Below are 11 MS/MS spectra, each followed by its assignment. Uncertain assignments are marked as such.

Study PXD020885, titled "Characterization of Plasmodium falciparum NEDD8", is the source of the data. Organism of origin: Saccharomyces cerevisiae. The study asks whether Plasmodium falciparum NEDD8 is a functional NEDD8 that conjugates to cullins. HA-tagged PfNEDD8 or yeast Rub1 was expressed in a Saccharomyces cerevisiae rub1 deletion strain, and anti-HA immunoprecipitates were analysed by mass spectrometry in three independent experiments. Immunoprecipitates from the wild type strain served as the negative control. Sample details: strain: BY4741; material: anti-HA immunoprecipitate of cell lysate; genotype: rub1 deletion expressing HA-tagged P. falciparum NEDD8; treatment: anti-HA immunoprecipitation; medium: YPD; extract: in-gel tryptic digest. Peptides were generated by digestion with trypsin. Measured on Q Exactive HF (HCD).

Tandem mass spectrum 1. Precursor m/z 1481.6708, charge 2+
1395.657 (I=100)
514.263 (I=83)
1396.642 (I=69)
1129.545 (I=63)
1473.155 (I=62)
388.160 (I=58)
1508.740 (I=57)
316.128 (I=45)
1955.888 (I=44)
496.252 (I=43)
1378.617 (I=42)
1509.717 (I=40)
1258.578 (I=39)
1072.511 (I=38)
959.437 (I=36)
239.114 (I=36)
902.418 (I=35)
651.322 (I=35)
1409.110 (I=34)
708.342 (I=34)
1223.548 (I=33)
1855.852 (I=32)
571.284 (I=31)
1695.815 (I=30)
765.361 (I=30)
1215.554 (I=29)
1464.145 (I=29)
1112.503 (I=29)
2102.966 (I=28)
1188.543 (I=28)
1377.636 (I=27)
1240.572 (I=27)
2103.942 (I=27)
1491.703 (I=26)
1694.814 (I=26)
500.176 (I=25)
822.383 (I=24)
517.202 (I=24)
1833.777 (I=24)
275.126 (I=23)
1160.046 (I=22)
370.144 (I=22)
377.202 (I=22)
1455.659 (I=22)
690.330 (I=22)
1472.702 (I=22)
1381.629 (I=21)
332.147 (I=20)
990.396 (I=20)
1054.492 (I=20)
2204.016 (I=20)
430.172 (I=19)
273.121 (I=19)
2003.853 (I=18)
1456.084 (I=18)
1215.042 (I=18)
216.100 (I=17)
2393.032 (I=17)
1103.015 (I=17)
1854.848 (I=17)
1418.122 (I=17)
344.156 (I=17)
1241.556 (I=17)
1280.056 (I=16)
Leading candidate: SNWEAGNTFTC[+57.0215]SVLHEGLHNH[+57.0215]HTEK [50%]; SNWEAGNTFTC[+57.0215]SVLHEGLH[+57.0215]NHHTEK [10%]; SNWEAGNTFTC[+57.0215]SVLHEGLHNHH[+57.0215]TEK [5%]
These differ only in where the modification sits.
Neutral mass: 2961.327 Da
What each peak is (top candidate): y3 377.20 | y4 514.26 | y5 708.34 | y6 822.38 | y7 959.44 | y8 1072.51 | y9 1129.55 | y10 1258.58 | y11 1395.66 | y12 1508.74 | y14 1694.81 | y15 1854.85 | y16 1955.89 | y17 2102.97 | y18 2204.02 | y21 2+ 1223.55 | b3 388.16 | b4 517.20 | b16 1833.78 | b18 2003.85 | y4-H2O 496.25 | y5-H2O 690.33 | y8-H2O 1054.49 | y9-NH3 1112.50 | y10-H2O 1240.57 | y10-NH3 1241.56 | y11-H2O 1377.64 | y11-NH3 1378.62 | y12-NH3 1491.70 | y21-NH3 2+ 1215.04 | b3-H2O 370.14 | b4-NH3 500.18 | b9-NH3 990.40 | prec-NH3 2+ 1473.16 | int HT 239.11 | int WE 316.13 | int H[+57.0215]H 332.15 | int AGNT 344.16 | int NWE 430.17 | y21-NH3 2+ M+1 1215.55 | y14 M+1 1695.82 | y15 M+1 1855.85

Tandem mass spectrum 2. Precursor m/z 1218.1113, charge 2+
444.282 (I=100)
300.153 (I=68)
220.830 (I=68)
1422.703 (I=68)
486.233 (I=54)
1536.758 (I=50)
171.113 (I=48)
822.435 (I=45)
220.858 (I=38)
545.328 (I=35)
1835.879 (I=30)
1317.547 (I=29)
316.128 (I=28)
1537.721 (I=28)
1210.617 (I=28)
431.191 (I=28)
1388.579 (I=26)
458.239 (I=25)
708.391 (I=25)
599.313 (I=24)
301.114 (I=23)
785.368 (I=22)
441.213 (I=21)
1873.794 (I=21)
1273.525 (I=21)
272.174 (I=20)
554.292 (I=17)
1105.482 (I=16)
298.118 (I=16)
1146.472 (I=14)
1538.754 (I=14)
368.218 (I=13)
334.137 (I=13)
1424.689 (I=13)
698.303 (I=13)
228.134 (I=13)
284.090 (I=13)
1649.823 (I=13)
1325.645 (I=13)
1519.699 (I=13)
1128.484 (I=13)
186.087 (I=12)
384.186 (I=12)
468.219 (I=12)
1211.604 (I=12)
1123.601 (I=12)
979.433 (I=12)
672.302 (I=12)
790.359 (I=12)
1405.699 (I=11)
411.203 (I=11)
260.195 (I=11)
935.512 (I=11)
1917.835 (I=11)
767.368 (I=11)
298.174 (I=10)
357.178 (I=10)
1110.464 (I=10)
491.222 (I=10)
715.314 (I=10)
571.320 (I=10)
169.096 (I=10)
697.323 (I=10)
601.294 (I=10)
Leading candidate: GLEWIGEINPDSSTINYTPSLK with an M+1 precursor [90%]
Modified residues: none; Elemental formula: C109H168N26O37; Neutral mass: 2434.208 Da (M+1 peak)
What each peak is: y2 260.20 | y4 444.28 | y5 545.33 | y6 708.39 | y7 822.44 | y8 935.51 | y10 1123.60 | y11 1210.62 | y12 1325.65 | y13 1422.70 | y14 1536.76 | y15 1649.82 | y17 1835.88 | b2 171.11 | b3 300.15 | b4 486.23 | b5 599.31 | b7 785.37 | y13-NH3 1405.70 | y14-NH3 1519.70 | b4-H2O 468.22 | b7-H2O 767.37 | a4 458.24 | a5 571.32 | int IN 228.13 | int EW-H2O 298.12 | int PSL 298.17 | int EW 316.13

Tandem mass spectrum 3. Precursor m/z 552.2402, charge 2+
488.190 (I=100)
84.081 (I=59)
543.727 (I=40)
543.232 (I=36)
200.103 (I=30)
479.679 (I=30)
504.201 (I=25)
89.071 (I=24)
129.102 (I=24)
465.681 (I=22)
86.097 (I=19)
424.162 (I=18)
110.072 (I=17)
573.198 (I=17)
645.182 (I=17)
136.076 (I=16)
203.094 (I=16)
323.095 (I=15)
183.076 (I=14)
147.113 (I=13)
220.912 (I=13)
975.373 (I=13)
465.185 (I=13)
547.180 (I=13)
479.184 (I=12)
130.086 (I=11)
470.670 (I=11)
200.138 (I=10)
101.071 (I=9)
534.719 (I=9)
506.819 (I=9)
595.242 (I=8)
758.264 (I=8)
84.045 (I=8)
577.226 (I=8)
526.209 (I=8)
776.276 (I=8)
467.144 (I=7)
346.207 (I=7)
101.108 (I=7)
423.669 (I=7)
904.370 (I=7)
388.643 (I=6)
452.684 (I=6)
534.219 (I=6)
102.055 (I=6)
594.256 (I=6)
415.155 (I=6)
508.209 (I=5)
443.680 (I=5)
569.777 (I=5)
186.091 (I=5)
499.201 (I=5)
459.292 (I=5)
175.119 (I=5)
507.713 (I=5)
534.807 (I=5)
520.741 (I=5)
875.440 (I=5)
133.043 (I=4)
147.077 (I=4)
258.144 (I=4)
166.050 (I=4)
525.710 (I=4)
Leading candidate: AQYEDIAQK with a potassium ion in place of a proton (+37.956 Da) (unlocalised) [90%]
Neutral mass: 1102.466 Da
What each peak is: y1 147.11 | y3 346.21 | y4 459.29 | y7 904.37 | b2 200.10 | b5 645.18 | b6 758.26 | y1-H2O 129.10 | y1-NH3 130.09 | y2-NH3 258.14 | y5-H2O 594.26 | y5-NH3 595.24 | y8-H2O 2+ 507.71 | y8-NH3 2+ 508.21 | b2-NH3 183.08 | prec-H2O 2+ 543.23 | prec-NH3 2+ 543.73 | E-H2O immonium 84.05 | K-NH3 immonium 84.08 | L/I immonium 86.10 | Q immonium 101.07 | K immonium 101.11 | E immonium 102.06 | Y immonium 136.08

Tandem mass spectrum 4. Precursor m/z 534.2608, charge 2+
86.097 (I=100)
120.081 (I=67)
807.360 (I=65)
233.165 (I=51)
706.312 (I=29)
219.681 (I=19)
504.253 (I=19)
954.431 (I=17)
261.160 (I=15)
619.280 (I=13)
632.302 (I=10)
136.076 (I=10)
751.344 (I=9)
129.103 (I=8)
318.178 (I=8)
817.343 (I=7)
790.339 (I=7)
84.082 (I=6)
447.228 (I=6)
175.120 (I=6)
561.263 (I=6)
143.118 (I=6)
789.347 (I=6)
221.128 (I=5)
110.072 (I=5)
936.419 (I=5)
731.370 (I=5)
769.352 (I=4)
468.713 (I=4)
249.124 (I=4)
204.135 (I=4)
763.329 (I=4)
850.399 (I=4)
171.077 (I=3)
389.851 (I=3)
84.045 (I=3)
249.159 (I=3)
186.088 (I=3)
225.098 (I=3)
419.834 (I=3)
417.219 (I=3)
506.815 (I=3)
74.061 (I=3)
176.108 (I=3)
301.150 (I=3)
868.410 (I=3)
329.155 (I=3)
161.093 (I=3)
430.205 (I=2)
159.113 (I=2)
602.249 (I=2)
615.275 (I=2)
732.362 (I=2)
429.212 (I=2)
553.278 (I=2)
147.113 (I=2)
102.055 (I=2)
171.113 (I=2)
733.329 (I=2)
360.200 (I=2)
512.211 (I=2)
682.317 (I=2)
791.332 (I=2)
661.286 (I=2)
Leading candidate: IFTSD[+57.0215]SANR [65%]
Neutral mass: 1066.507 Da
What each peak is: y1 175.12 | y3 360.20 | y4 447.23 | y5 619.28 | y6 706.31 | y7 807.36 | y8 954.43 | b2 261.16 | y4-NH3 430.21 | y5-NH3 602.25 | y7-H2O 789.35 | y7-NH3 790.34 | y8-H2O 936.42 | y8-H2O 2+ 468.71 | a2 233.17 | int AN 186.09 | int FT-CO 221.13 | int FT 249.12 | T immonium 74.06 | L/I immonium 86.10 | F immonium 120.08

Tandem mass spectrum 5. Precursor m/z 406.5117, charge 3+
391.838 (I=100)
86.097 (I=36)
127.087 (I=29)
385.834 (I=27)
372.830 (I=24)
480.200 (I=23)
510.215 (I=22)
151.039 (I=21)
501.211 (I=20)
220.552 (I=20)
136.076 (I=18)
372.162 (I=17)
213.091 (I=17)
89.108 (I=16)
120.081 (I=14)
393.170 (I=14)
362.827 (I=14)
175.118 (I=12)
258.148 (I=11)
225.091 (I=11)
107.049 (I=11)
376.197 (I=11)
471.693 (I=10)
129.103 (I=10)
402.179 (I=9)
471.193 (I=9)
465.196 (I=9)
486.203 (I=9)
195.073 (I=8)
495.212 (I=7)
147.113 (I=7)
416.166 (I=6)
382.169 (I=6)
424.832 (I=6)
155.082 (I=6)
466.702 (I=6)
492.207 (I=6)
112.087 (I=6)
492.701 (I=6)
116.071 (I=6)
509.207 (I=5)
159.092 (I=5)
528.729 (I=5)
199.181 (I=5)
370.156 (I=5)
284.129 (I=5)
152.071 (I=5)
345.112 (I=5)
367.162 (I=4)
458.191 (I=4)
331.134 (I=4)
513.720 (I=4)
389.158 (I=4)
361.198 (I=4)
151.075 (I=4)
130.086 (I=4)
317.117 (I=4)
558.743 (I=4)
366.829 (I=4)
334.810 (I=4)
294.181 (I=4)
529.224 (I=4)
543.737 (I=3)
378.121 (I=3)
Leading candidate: TPSEYIQWR plus a calcium ion in place of two protons (+37.947 Da), site not determined [30%]
Neutral mass: 1216.513 Da
What each peak is: y1 175.12 | y2 361.20 | y6 2+ 466.70 | y7 2+ 510.22 | y8 2+ 558.74 | y8 3+ 372.83 | y6-NH3 2+ 458.19 | y7-H2O 2+ 501.21 | a3 258.15 | L/I immonium 86.10 | R-NH3 immonium 112.09 | Y immonium 136.08 | W immonium 159.09

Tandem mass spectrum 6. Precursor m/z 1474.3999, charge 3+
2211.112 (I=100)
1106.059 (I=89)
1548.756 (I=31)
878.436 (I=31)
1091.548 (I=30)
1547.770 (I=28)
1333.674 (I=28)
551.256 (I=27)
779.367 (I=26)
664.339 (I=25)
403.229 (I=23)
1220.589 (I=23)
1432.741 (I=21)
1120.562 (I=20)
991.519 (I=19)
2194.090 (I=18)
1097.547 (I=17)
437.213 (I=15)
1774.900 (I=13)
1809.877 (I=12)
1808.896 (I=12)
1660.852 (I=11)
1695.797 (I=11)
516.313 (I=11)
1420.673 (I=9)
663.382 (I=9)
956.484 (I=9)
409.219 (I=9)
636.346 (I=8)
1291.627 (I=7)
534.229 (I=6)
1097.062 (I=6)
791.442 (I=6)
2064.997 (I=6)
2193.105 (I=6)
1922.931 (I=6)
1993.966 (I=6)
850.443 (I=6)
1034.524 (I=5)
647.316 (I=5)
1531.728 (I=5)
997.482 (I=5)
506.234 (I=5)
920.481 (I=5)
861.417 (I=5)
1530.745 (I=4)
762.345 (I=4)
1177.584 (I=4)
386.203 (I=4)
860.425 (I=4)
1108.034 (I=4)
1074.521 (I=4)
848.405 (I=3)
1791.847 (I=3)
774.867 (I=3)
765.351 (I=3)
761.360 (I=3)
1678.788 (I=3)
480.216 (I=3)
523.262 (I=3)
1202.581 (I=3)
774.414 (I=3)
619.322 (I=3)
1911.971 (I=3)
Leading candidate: YQETIRSSAPWLPNNVDFIANVNGISRNEVYDM[+15.9949]LYSAR with an M+2 precursor [25%]; YQETIRSSAPWLPNNVDFIANVN[+0.9840]GISRNEVYDM[+15.9949]LYSAR with an M+1 precursor [10%]
The extra dalton could be deamidation or an isotope peak.
Neutral mass: 4420.178 Da (M+2 peak)
What each peak is (top candidate): y35 3+ 1333.67 | b7 878.44 | b12 1432.74 | b31 2+ 1774.90 | b7-H2O 860.43 | b7-NH3 861.42 | b19-NH3 2+ 1108.03 | a7 850.44

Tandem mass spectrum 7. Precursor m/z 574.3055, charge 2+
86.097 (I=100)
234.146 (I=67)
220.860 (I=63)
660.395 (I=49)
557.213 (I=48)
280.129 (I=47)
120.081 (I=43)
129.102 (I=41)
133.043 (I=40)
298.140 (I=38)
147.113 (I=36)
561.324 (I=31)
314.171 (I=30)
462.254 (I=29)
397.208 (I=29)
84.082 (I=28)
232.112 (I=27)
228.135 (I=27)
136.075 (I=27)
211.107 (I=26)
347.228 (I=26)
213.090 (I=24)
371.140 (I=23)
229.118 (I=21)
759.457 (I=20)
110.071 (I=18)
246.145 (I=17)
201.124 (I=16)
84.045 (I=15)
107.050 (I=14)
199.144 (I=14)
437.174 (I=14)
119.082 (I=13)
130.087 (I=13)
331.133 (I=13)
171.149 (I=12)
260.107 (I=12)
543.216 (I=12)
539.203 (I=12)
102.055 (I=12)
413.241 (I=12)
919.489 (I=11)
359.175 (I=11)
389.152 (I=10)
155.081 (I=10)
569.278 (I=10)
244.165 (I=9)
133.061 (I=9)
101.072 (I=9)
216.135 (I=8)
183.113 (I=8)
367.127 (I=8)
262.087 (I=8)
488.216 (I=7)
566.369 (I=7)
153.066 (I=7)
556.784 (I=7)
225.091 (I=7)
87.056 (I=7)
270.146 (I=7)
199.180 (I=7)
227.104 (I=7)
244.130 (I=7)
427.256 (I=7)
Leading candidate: [+27.9949]-VTC[+57.0215]VVVDISK [70%]; VT[+27.9949]C[+57.0215]VVVDISK [20%]
These differ only in where the modification sits.
Neutral mass: 1146.596 Da
What each peak is (top candidate): y1 147.11 | y2 234.15 | y3 347.23 | y4 462.25 | y5 561.32 | y6 660.40 | y7 759.46 | y8 919.49 | b2 229.12 | b3 389.15 | b4 488.22 | y1-H2O 129.10 | y1-NH3 130.09 | y2-H2O 216.14 | b2-H2O 211.11 | b3-H2O 371.14 | b5-H2O 569.28 | a2 201.12 | int VVD 314.17 | int C[+57.0215]VV 359.18 | int VVVD 413.24 | int VVDI 427.26 | K-NH3 immonium 84.08 | L/I immonium 86.10 | C(cam) immonium 133.04

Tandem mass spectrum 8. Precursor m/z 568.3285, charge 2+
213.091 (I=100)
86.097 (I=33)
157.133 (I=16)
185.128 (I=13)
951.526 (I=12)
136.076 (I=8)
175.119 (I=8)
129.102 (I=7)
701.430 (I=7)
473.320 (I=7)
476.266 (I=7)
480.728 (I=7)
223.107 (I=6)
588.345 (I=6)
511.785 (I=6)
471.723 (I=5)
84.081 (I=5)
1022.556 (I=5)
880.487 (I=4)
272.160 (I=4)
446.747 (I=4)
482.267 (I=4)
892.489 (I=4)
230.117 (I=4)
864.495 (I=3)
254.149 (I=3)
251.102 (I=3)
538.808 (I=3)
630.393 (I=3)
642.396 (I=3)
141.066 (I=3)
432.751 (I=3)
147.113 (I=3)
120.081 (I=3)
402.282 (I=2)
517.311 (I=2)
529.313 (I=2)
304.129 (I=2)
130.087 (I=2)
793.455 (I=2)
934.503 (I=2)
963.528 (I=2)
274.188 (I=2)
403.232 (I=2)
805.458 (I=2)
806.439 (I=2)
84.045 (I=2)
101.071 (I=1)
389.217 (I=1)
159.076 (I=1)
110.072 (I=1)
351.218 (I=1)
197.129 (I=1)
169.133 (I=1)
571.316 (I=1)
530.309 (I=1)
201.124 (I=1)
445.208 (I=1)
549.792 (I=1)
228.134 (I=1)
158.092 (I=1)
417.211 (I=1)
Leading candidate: LASYLE[+57.0215]KVR [75%]
Neutral mass: 1134.642 Da
What each peak is: y1 175.12 | y2 274.19 | y3 402.28 | y4 588.35 | y5 701.43 | y5 2+ 351.22 | y6 864.50 | y6 2+ 432.75 | y7 951.53 | y7 2+ 476.27 | y8 1022.56 | y8 2+ 511.79 | b2 185.13 | b3 272.16 | y1-NH3 158.09 | y4-NH3 571.32 | y7-NH3 934.50 | b3-H2O 254.15 | b4-H2O 417.21 | a2 157.13 | int AS-H2O 141.07 | int AS 159.08 | int SY-CO 223.11 | int SY 251.10 | K-NH3 immonium 84.08 | L/I immonium 86.10 | Y immonium 136.08

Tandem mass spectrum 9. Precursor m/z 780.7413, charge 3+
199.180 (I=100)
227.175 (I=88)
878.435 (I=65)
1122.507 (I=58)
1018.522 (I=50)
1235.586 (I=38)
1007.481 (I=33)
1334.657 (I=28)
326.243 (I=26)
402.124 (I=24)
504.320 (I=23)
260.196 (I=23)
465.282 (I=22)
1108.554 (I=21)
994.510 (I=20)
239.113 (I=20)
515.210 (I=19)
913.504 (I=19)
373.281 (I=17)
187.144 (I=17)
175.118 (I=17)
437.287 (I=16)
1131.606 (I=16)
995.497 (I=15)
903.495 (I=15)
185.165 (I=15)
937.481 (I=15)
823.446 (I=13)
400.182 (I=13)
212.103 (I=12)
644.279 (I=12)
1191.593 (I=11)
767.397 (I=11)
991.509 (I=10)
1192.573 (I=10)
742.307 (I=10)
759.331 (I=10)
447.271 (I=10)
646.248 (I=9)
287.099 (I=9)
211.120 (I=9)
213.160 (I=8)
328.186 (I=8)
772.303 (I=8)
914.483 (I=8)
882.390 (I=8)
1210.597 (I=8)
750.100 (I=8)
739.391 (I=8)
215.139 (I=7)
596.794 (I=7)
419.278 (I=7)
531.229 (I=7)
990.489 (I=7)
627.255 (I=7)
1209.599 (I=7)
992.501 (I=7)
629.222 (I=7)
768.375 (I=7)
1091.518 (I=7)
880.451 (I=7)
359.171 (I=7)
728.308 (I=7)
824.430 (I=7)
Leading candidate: IITHPNFNGNTLDND[+57.0215]IMLIK [70%]
Neutral mass: 2339.202 Da
What each peak is: y2 260.20 | y3 373.28 | y3 2+ 187.14 | y4 504.32 | y7 903.50 | y8 1018.52 | y9 1131.61 | b2 227.18 | b4 465.28 | b7 823.45 | b8 937.48 | b9 994.51 | b10 1108.55 | b11 1209.60 | b4-H2O 447.27 | b10-NH3 1091.52 | b11-H2O 1191.59 | b11-NH3 1192.57 | b11-NH3 2+ 596.79 | a2 199.18 | a4 437.29 | int TH-CO 211.12 | int PN 212.10 | int IT 215.14 | int TH 239.11 | int ND[+57.0215] 287.10 | int PNF 359.17 | int ND[+57.0215]I 400.18 | int DND[+57.0215] 402.12 | int LDND[+57.0215] 515.21 | int PNFNGN 644.28 | b11 M+1 1210.60

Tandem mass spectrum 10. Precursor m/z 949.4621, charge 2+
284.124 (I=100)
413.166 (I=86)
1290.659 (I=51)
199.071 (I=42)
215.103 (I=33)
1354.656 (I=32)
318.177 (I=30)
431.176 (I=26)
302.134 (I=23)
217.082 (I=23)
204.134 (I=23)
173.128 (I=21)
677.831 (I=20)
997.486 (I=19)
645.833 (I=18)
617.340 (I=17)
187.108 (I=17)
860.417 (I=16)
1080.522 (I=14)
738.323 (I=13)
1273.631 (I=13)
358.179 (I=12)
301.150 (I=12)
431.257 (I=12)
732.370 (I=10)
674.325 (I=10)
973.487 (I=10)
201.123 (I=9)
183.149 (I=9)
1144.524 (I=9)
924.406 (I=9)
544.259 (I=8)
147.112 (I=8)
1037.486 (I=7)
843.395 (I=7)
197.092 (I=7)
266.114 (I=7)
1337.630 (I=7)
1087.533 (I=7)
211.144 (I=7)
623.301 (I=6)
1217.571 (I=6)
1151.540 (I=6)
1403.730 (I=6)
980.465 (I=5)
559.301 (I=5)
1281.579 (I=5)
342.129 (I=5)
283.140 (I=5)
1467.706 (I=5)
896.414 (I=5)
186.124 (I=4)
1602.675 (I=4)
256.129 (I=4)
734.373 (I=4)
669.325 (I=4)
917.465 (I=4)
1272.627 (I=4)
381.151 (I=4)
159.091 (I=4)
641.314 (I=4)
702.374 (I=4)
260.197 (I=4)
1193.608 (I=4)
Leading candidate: [+27.9949]-SVSELPIM[+15.9949]HQDWLNGK [85%]
Modified residues: formylation on the N-terminus and oxidation on M8; Elemental formula: C83H128N22O27S; Precursor mass error: +3.0 ppm; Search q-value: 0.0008; Neutral mass: 1896.910 Da
What each peak is: y1 147.11 | y2 204.13 | y3 318.18 | y4 431.26 | y5 617.34 | y6 732.37 | y8 997.49 | y9 1144.52 | y11 1354.66 | y11 2+ 677.83 | y12 2+ 734.37 | b2 215.10 | b3 302.13 | b4 431.18 | b5 544.26 | b6 641.31 | b11 1281.58 | y2-H2O 186.12 | y3-NH3 301.15 | y7-NH3 843.40 | y8-NH3 980.47 | y9-CH4SO 1080.52 | y10-CH4SO 1193.61 | y11-CH4SO 1290.66 | y11-NH3 1337.63 | y11-CH4SO 2+ 645.83 | y11-NH3 2+ 669.33 | y12-CH4SO 2+ 702.37 | b2-H2O 197.09 | b3-H2O 284.12 | b4-H2O 413.17 | b6-H2O 623.30 | b11-CH4SO 1217.57 | a2 187.11 | prec-CH4SO 2+ 917.47 | int LP-CO 183.15 | int SE-H2O 199.07 | int LP 211.14 | int SE 217.08 | int PIM[+15.9949] 358.18 | int HQD 381.15 | int PIM[+15.9949]HQD 738.32 | W immonium 159.09

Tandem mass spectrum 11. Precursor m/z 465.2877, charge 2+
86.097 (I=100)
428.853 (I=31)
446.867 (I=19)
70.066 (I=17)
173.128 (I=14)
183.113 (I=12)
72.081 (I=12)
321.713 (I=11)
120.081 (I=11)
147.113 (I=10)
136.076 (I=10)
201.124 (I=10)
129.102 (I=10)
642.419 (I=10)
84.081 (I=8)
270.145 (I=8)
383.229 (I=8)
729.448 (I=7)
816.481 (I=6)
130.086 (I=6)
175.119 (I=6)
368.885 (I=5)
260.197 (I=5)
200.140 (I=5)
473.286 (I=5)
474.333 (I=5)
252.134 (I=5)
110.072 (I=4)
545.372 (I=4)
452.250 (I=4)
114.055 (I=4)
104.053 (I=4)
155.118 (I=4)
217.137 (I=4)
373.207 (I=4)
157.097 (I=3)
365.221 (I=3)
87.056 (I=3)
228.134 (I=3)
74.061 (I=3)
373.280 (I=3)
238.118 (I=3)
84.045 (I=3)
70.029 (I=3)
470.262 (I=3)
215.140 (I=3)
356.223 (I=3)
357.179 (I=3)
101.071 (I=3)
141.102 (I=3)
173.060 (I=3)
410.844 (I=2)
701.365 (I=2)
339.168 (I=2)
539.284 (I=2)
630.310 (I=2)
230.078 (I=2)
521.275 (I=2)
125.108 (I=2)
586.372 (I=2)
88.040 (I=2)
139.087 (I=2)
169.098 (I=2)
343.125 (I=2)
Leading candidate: LISQDILK [55%]
Neutral mass: 928.561 Da
What each peak is: y1 147.11 | y2 260.20 | y3 373.28 | y7 816.48 | y1-H2O 129.10 | y1-NH3 130.09 | b5-H2O 539.28 | int QDI 357.18 | int QDIL 470.26 | Q-NH3 immonium 84.05 | K-NH3 immonium 84.08 | L/I immonium 86.10 | D immonium 88.04 | Q immonium 101.07